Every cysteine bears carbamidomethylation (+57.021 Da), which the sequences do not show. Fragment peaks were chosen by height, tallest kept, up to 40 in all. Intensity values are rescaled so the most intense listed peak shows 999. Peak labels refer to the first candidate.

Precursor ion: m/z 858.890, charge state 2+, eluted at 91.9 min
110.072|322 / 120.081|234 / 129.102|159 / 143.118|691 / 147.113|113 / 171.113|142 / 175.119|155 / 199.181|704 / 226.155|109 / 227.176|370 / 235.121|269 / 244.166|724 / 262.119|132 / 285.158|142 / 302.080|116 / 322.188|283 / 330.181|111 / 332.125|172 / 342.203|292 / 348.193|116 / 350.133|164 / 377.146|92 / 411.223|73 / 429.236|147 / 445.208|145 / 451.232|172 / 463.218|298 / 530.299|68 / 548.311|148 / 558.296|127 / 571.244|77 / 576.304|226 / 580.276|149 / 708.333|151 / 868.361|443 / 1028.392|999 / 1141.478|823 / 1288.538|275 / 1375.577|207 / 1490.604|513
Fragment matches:
F immonium: 120.081
y1: 175.119
a2: 199.181
b2: 227.176
y2: 322.188
internal SFL-18: 330.181
internal DSF-18: 332.125
b3: 342.203
internal SFL: 348.193
internal DSF: 350.133
b4-18: 411.223
b4: 429.236
y3: 451.232
internal LDSF: 463.218
a5: 548.311
b5-18: 558.296
y8^2: 571.244
b5: 576.304
y4: 580.276
y5: 708.333
y6: 868.361
y7: 1028.392
y8: 1141.478
y9: 1288.538
y10: 1375.577
y11: 1490.604
Top hit: LLDSFLCCQEEFR
Probability correct: 0.99
Mods: only the fixed ones; Theoretical neutral mass: 1715.7647 Da; Bonds covered: 11 of 12

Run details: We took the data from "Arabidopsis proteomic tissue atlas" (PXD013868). The sample was prepared from Arabidopsis thaliana. Conditions of this sample: strain: Columbia-0; genotype: wild type. Proteolysis: trypsin. How were the spectra acquired? On Q Exactive HF, using HCD.